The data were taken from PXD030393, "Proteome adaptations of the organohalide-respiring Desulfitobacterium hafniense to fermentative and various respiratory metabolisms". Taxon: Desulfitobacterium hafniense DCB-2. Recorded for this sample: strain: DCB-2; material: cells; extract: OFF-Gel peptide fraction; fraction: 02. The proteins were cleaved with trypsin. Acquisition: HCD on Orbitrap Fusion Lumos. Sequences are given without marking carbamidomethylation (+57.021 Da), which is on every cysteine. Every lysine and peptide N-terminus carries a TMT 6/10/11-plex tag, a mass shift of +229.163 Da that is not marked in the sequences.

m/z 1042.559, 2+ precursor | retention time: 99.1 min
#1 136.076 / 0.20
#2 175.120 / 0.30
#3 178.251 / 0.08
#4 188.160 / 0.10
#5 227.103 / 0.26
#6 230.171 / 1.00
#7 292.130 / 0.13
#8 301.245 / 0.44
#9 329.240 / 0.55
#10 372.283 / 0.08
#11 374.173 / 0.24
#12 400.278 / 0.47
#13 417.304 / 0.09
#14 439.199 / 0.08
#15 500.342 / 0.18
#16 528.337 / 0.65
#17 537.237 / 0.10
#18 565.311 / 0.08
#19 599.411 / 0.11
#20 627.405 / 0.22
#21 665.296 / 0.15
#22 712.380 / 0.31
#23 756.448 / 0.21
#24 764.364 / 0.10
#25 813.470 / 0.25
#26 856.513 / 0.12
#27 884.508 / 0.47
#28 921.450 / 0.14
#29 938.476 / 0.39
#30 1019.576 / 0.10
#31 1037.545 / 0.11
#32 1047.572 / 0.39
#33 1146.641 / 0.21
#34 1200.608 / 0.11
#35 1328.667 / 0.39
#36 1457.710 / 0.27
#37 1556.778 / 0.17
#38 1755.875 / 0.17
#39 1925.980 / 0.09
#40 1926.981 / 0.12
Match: VAQVEGAYVPEFYQVR
Probability: 99%
Modifications: only the fixed ones | Molecular formula: C94[13C]4H147N22[15N]O27 | Theoretical neutral mass: 2083.0941 Da | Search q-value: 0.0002 | Protein match: Radical SAM domain protein (Dhaf_4341, B8FUS6) | Location: 202-217 | Protein's organism: Desulfitobacterium hafniense | Observed mass: 2083.103 Da | Order not shown by the fragments: P10-E11, Y13-V15
Annotation: y1 at 175.12, y4 at 565.31, y5 at 712.38, y7 at 938.48, y8 at 1037.55, y9 at 1200.61, y11 at 1328.67, y12 at 1457.71, y13 at 1556.78, y15 at 1755.88, b1 at 329.24, b2 at 400.28, b3 at 528.34, b4 at 627.41, b5 at 756.45, b6 at 813.47, b7 at 884.51, b8 at 1047.57, b9 at 1146.64, y7-NH3 at 921.45, a1 at 301.25, a2 at 372.28, a3 at 500.34, a4 at 599.41, a7 at 856.51, a8 at 1019.58, int. PE at 227.10, int. YQ at 292.13, int. PEF at 374.17, int. FYQ at 439.20, int. PEFY at 537.24, int. PEFYQ at 665.30, int. PEFYQV at 764.36, imm. Y at 136.08, whole tag at 230.17